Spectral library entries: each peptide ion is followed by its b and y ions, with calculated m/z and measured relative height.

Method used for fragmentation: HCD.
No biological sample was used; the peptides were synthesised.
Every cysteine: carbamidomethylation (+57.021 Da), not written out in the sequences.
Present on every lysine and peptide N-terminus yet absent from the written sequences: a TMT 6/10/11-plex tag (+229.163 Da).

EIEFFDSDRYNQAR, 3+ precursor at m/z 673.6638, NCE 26
175.1190 12 y1
246.1561 2 y2
359.2128 5 b1
374.2146 1 y3
404.2146 39 y6^2+
472.2969 2 b2
488.2576 3 y4
505.2441 100 y8^2+
562.7576 2 y9^2+
601.3395 14 b3
651.3209 5 y5
684.8353 5 b9^2+
709.8260 12 y11^2+
748.4079 9 b4
774.3473 1 y12^2+
823.3884 2 b11^2+
887.4177 6 b12^2+
922.9363 10 b13^2+
1010.5032 19 b6
1212.5623 5 b8

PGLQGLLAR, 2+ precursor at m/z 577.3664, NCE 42
175.1190 100 y1
246.1561 13 y2
359.2401 10 y3
384.2444 25 b2
472.3242 4 y4
497.3285 30 b3
529.3456 21 y5
625.3871 27 b4
657.4042 13 y6
682.4086 98 b5
770.4883 6 y7
795.4926 65 b6
827.5098 20 y8
908.5767 24 b7

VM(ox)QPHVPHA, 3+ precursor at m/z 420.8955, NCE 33
227.1139 43 y2
280.6506 10 y5^2+
324.1666 78 y3
329.1770 29 y6^2+
329.2386 34 b1
419.7258 100 b5^2+
423.2350 17 y4
469.2600 57 b6^2+
476.2740 38 b2
517.7864 11 b7^2+
560.2939 11 y5
586.3158 6 b8^2+
604.3326 40 b3
657.3467 14 y6
838.4443 3 b5

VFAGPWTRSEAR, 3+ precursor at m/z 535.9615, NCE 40
175.1190 87 y1
246.1561 72 y2
309.6695 2 y5^2+
329.2386 32 b1
360.1934 2 y6^2+
375.1987 4 y3
462.2307 19 y4
476.3070 37 b2
501.7594 4 y8^2+
530.2701 8 y9^2+
547.3442 28 b3
565.7887 7 y10^2+
572.8269 5 b8^2+
604.3656 100 b4
616.3429 3 b9^2+
618.3318 2 y5
639.3229 22 y11^2+
680.8642 17 b10^2+
701.4184 1 b5
716.3828 8 b11^2+
887.4977 5 b6
988.5453 2 b7
1002.5115 2 y8
1130.5702 1 y10
1277.6385 2 y11